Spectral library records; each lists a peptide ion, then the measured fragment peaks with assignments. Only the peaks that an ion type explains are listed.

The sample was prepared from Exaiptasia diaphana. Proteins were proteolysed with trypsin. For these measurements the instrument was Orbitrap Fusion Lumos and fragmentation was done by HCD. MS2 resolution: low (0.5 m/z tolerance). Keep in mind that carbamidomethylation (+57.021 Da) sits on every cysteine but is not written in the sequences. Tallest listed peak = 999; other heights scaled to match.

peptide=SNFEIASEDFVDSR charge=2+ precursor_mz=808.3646
120.14 <349> (imm. F)
157.06 <102> (y1-H2O)
175.13 <121> (y1)
185.19 <209> (b2-NH3)
202.12 <492> (b2)
244.19 <114> (y2-H2O)
262.15 <548> (y2)
331.23 <75> (b3-H2O)
332.18 <126> (b3-NH3)
349.19 <232> (b3)
377.20 <119> (y3)
450.25 <75> (a4)
461.19 <167> (b4-NH3)
476.27 <84> (y4)
478.27 <256> (b4)
479.17 <74> (b4 isotope)
563.41 <97> (a5)
574.38 <86> (b5-NH3)
591.35 <71> (b5)
623.32 <284> (y5)
624.35 <90> (y5 isotope)
645.45 <74> (b6-NH3)
662.46 <101> (b6)
738.35 <178> (y6)
799.51 <149> (prec-H2O++)
867.43 <150> (y7)
954.45 <651> (y8)
955.47 <235> (y8 isotope)
1007.49 <77> (y9-H2O)
1025.52 <999> (y9)
1026.53 <420> (y9 isotope)
1138.60 <510> (y10)
1139.58 <258> (y10 isotope)
1267.60 <180> (y11)
1268.62 <87> (y11 isotope)
Chance of being right: 99%

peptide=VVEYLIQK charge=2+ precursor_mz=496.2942
129.18 <492> (y1-H2O)
136.08 <432> (imm. Y)
147.11 <218> (y1)
171.15 <999> (a2)
199.15 <451> (b2)
258.19 <284> (y2-NH3)
275.21 <236> (y2)
388.33 <287> (y3)
501.45 <177> (y4)
664.46 <298> (y5)
776.50 <146> (y6-NH3)
793.54 <601> (y6)
794.53 <339> (y6 isotope)
892.56 <173> (y7)
Chance of being right: 99%

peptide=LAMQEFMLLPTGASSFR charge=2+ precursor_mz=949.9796
120.13 <442> (imm. F)
175.13 <150> (y1)
185.21 <205> (b2)
479.26 <186> (y4-NH3)
496.33 <134> (y4)
703.38 <129> (b6-NH3)
822.49 <999> (y8)
823.42 <405> (y8 isotope)
851.45 <148> (b7)
935.54 <457> (y9)
936.50 <233> (y9 isotope)
964.46 <132> (b8)
1048.62 <389> (y10)
1049.56 <203> (y10 isotope)
1179.68 <367> (y11)
1180.72 <163> (y11 isotope)
1326.76 <249> (y12)
1327.70 <172> (y12 isotope)
Chance of being right: 99%

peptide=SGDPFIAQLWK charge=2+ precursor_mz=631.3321
120.23 <624> (imm. F)
129.17 <418> (y1-H2O)
145.13 <316> (b2)
147.18 <359> (y1)
159.16 <468> (imm. W)
260.18 <575> (b3)
333.28 <418> (y2)
357.22 <220> (b4)
446.36 <263> (y3)
486.30 <177> (b5-H2O)
501.85 <983> (y8++)
504.35 <181> (b5)
574.36 <300> (y4)
617.42 <215> (b6)
645.42 <999> (y5)
646.44 <371> (y5 isotope)
660.39 <233> (a7)
670.40 <295> (b7-H2O)
688.40 <204> (b7)
758.55 <897> (y6)
759.50 <451> (y6 isotope)
905.60 <732> (y7)
906.55 <347> (y7 isotope)
1002.61 <682> (y8)
1003.63 <416> (y8 isotope)
Chance of being right: 99%

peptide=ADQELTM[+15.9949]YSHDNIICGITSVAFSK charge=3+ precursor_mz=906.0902
120.10 <263> (imm. F)
129.14 <288> (y1-H2O)
136.12 <270> (imm. Y)
169.13 <216> (b2-H2O)
187.08 <252> (b2)
234.22 <322> (y2)
315.15 <292> (b3)
381.24 <323> (y3)
444.25 <366> (b4)
452.33 <480> (y4)
711.52 <287> (b12++)
739.44 <599> (y7)
740.49 <224> (y7 isotope)
852.56 <206> (y8)
909.52 <558> (y9)
910.53 <296> (y9 isotope)
956.67 <195> (y17++)
1069.57 <999> (y10)
1070.56 <515> (y10 isotope)
1080.82 <313> (y19++)
1182.67 <358> (y11)
1183.66 <246> (y11 isotope)
Chance of being right: 99%